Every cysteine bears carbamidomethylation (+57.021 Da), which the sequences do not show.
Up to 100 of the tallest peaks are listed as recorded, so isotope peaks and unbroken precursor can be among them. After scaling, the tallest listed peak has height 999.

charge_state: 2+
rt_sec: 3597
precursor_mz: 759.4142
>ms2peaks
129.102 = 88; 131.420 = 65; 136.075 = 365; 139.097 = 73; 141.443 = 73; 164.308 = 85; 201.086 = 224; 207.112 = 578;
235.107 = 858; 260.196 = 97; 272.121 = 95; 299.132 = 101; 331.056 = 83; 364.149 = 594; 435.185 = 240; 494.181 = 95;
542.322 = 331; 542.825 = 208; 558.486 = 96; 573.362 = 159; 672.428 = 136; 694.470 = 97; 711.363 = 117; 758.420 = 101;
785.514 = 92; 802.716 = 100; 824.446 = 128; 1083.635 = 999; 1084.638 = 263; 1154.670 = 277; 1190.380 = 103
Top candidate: YAEAPSNIVE[+14.0157]ALVK
Reliability: 25%
Competing matches: YAEAPSNIVEALVK[+14.0157] (5%); another sequence or form (70%)
Measured neutral mass: 1516.814 Da
Fragment matches (top candidate): y1-H2O+ (129.102) | Y immonium (136.075) | internal AE (201.086) | a2+ (207.112) | b2+ (235.107) | internal AEA (272.121) | internal PSN (299.132) | b3+ (364.149) | b4+ (435.185) | y10++ (542.322) | y10++ M+1 (542.825) | y5+ (573.362) | y6+ (672.428) | y7+ (785.514) | y10+ (1083.635) | y10+ M+1 (1084.638) | y11+ (1154.670)

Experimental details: Digestion was done with trypsin. Instrument: Orbitrap Fusion Lumos, HCD.